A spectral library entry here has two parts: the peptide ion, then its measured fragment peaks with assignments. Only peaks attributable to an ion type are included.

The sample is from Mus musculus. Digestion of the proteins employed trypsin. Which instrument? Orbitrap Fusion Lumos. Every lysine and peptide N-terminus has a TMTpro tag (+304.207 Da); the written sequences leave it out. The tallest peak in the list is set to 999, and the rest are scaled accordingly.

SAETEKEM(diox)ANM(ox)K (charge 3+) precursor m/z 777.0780
305.214 , 999 <whole tag>
392.246 , 557 <b1>
451.319 , 845 <y1>
463.282 , 324 <b2>
534.354 , 421 <y2-CH4SO>
592.325 , 785 <b3>
627.861 , 279 <b6 2+>
648.398 , 421 <y3-CH4SO>
719.434 , 272 <y4-CH4SO>
809.415 , 375 <b9 2+>
822.414 , 610 <b5>
882.465 , 396 <y5-CH4SO>
1011.502 , 491 <y6-CH4SO>
1383.754 , 426 <b7>
1546.788 , 254 <b8>
1703.871 , 407 <a10>
1731.866 , 509 <b10>
Posterior probability: 90%

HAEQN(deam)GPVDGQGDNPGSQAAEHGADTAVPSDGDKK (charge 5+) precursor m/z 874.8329
312.155 , 84 <int(PVD)>
385.710 , 85 <b4 2+>
414.277 , 87 <a1>
442.272 , 209 <b1>
443.222 , 144 <b5 2+>
451.318 , 151 <y1>
471.732 , 354 <b6 2+>
513.309 , 149 <b2>
642.351 , 343 <b3>
669.362 , 111 <y14 3+>
770.409 , 340 <b4>
883.619 , 138 <y2>
885.433 , 227 <b5>
942.457 , 450 <b6>
978.152 , 104 <y24 3+>
1039.510 , 250 <b7>
1055.668 , 264 <y4>
1110.583 , 136 <a8>
1138.579 , 157 <b8>
1235.594 , 94 <b9-H2O>
1253.602 , 221 <b9>
1354.776 , 999 <y7>
1869.018 , 178 <y13>
2646.353 , 325 <y21>
3117.525 , 101 <y26>
Posterior probability: 99%

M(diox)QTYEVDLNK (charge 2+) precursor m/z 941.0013
305.214 , 793 <whole tag>
451.321 , 616 <y1>
468.245 , 346 <b1>
565.362 , 485 <y2>
596.305 , 382 <b2>
678.448 , 689 <y3>
697.351 , 478 <b3>
793.478 , 258 <y4>
860.414 , 468 <b4>
892.542 , 347 <y5>
989.456 , 806 <b5>
1021.589 , 183 <y6>
1088.530 , 600 <b6>
1203.555 , 999 <b7>
1316.636 , 311 <b8>
1430.685 , 215 <b9>
Posterior probability: 90%

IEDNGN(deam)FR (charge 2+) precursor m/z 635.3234
112.087 , 13 <R-NH3 immonium>
120.080 , 43 <F immonium>
158.092 , 29 <y1-NH3>
175.118 , 161 <y1>
305.160 , 55 <y2-NH3>
305.214 , 56 <whole tag>
322.187 , 999 <y2>
390.304 , 42 <a1>
418.299 , 69 <b1>
419.204 , 24 <y3-H2O>
437.215 , 13 <y3>
547.342 , 25 <b2>
608.279 , 72 <y5>
662.369 , 77 <b3>
776.411 , 15 <b4>
833.432 , 19 <b5>
931.432 , 17 <b6-NH3>
948.461 , 165 <b6>
Posterior probability: 99%

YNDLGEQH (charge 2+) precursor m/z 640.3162
110.071 , 564 <H immonium>
156.076 , 999 <y1>
187.071 , 57 <int(GE)>
266.124 , 143 <y2-H2O>
267.108 , 323 <y2-NH3>
284.135 , 63 <y2>
305.214 , 170 <whole tag>
395.167 , 44 <y3-H2O>
413.176 , 46 <y3>
440.282 , 56 <a1>
453.172 , 38 <y4-NH3>
468.277 , 195 <b1>
470.198 , 86 <y4>
582.319 , 101 <b2>
583.282 , 113 <y5>
697.346 , 877 <b3>
782.434 , 58 <a4>
810.429 , 229 <b4>
867.450 , 363 <b5>
968.497 , 157 <a6>
996.492 , 419 <b6>
Posterior probability: 99%